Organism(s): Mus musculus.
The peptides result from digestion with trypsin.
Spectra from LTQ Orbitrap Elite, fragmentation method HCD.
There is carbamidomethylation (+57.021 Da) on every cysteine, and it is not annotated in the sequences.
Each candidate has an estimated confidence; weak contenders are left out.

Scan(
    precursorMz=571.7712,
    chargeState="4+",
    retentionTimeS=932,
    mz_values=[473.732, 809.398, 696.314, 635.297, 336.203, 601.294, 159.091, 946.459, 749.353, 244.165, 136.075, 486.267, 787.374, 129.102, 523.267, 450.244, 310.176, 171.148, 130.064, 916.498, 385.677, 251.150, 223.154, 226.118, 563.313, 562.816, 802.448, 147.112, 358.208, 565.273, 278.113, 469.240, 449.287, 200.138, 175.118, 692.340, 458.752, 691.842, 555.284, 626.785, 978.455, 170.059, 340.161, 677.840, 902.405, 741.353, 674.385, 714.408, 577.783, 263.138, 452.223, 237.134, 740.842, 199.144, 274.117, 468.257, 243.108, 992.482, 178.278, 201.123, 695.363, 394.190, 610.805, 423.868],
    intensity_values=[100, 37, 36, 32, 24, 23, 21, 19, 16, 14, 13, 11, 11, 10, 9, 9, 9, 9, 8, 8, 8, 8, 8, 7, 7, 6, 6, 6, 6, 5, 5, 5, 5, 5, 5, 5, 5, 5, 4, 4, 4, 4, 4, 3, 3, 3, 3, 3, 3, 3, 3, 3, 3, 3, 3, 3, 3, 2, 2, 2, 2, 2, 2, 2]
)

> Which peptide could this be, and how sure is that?
YNNKTYRVDDIDWDQNPK
Confidence: 99%
Other candidates: -

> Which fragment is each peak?
129.102 (y1-18); 136.075 (immonium Y); 147.112 (y1); 159.091 (immonium W); 244.165 (y2); 278.113 (b2); 340.161 (int. QNP); 358.208 (y3); 385.677 (y6-17(2+)); 394.190 (y6(2+)); 423.868 (b10(3+)); 468.257 (y4-18); 469.240 (y4-17); 486.267 (y4); 577.783 (b9(2+)); 601.294 (y5); 626.785 (b10-17(2+)); 635.297 (b10(2+)); 691.842 (b11(2+)); 692.340 (b11(2+) 13C); 740.842 (b12-17(2+)); 749.353 (b12(2+)); 787.374 (y6); 902.405 (y7)